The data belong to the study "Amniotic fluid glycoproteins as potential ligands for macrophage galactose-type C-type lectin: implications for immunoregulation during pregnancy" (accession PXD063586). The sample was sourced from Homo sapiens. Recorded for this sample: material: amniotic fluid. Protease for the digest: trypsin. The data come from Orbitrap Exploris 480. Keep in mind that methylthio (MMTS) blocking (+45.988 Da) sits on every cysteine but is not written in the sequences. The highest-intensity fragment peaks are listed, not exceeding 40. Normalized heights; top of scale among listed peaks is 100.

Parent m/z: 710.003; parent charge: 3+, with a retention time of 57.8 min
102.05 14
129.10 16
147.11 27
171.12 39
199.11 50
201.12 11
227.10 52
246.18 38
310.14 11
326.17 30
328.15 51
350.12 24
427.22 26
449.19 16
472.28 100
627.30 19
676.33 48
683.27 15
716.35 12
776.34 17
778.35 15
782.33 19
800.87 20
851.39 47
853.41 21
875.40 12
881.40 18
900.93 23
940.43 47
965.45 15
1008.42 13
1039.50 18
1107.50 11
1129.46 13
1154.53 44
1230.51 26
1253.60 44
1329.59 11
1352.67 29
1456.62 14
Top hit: TPEVTCVVVDVSHEDPEVK
Reliability: near certain, 99%
Modifications: only the fixed ones
Elemental formula: C90H146N22O33S2
Calculated monoisotopic mass: 2126.9864 Da
Explained intensity: 80%
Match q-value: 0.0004
Order not fixed by the main ion series: T1-P2, C6-V7, E14-D15, P16-E17
What each peak is: imm. E = 102.05, y1 = 147.11, a2 = 171.12, b2 = 199.11, int. VT = 201.12, int. PE = 227.10, y2 = 246.18, b3-H2O = 310.14, int. PEV = 326.17, b3 = 328.15, int. VTC = 350.12, b4 = 427.22, int. VTCV = 449.19, y4 = 472.28, y11++ = 627.30, y6 = 716.35, b7 = 776.34, y14++ = 800.87, y15++ = 851.39, y7 = 853.41, b8 = 875.40, y16++ = 900.93, y8 = 940.43, y17++ = 965.45, y9 = 1039.50, y10 = 1154.53, y11 = 1253.60, y12 = 1352.67